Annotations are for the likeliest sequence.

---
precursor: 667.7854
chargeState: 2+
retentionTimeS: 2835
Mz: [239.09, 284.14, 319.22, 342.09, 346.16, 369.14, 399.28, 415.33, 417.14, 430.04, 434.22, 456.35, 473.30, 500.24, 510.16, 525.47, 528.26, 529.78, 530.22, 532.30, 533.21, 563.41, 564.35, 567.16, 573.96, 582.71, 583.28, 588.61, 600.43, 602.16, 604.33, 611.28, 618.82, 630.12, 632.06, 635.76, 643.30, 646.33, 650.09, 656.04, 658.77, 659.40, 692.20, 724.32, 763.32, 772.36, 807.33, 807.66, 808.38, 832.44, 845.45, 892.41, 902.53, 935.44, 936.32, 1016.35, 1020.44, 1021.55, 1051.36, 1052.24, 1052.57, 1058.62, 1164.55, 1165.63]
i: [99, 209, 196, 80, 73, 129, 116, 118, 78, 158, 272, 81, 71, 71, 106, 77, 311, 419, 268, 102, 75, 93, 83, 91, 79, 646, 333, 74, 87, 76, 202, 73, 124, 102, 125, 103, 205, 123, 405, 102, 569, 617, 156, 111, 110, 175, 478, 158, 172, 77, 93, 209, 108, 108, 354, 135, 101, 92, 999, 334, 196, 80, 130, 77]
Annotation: 284.14 = b3, 319.22 = y3, 399.28 = b4, 417.14 = y4-NH3, 434.22 = y4, 500.24 = a5, 510.16 = b5-H2O, 528.26 = b5, 573.96 = y10-H2O^2, 582.71 = y10^2, 643.30 = b6, 658.77 = precursor-H2O^2, 692.20 = y6, 772.36 = b7, 807.33 = y7, 936.32 = y8, 1016.35 = b9, 1051.36 = y9, 1052.24 = y9 isotope, 1164.55 = y10, 1165.63 = y10 isotope
Best candidate: GLIDEDEEDGSR (confidence 0.99)
Modified residues: none; Formula: C52H83N15O26; Calculated mass: 1333.5634 Da; Matched intensity: 48%; Cleavages seen: 8 of 11; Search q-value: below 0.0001; Source protein: UDP-galactose transporter (AB1Y20_021720, A0AB34JMD2); Taxon: Prymnesium parvum

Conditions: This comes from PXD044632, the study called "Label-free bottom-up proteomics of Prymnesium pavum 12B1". In terms of species, the sample is from Prymnesium parvum. Lyophilized cells lysed in urea/SDS buffer, sonicated, reduced (DTT), alkylated (IAA), trypsin digested; nanoLC C18 (150 mm) 183-min gradient, Orbitrap Fusion positive mode, data-dependent HCD with ion-trap MS2. Sample conditions: strain: 12B1; material: lyophilized cell pellet; extract: tryptic peptides (urea/SDS lysate). The proteins were cleaved with trypsin. Instrument: Orbitrap Fusion; fragmentation: CID. MS2 resolution: low (0.5 m/z tolerance).